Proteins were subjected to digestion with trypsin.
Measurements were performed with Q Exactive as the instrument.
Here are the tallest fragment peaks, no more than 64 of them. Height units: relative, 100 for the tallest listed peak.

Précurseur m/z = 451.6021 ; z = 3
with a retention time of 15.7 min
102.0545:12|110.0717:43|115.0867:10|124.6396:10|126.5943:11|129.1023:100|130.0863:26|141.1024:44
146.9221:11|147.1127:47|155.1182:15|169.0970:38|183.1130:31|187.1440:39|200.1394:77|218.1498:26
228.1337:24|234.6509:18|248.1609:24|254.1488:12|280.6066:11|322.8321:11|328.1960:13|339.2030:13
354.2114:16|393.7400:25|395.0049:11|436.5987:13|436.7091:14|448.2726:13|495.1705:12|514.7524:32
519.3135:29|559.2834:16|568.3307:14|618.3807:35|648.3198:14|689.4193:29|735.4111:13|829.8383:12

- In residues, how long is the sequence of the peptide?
  14 amino acid residues.

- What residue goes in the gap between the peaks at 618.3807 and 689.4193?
  The residue matching the gap of 71.0386 is alanine (A), residue mass 71.0371.

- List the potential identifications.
  #1 AKQPAAPAVATVTK, 99%

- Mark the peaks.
  147.11 y1, 248.16 y2, 448.27 y4, 519.31 y5, 618.38 y6, 689.42 y7, 393.74 y8 2+, 200.14 b2, 328.20 b3, 735.41 b8, 129.10 y1-H2O, 130.09 y1-NH3, 568.33 y12-H2O 2+, 183.11 b2-NH3, 339.20 int. APAV, 354.21 int. KQP

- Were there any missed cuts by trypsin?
  1, namely after K2.

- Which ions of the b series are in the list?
  b2, b3 and b8.

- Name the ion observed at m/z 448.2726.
  The signal at m/z 448.2726 is annotated y4: the last 4 residues (TVTK), charge 1+.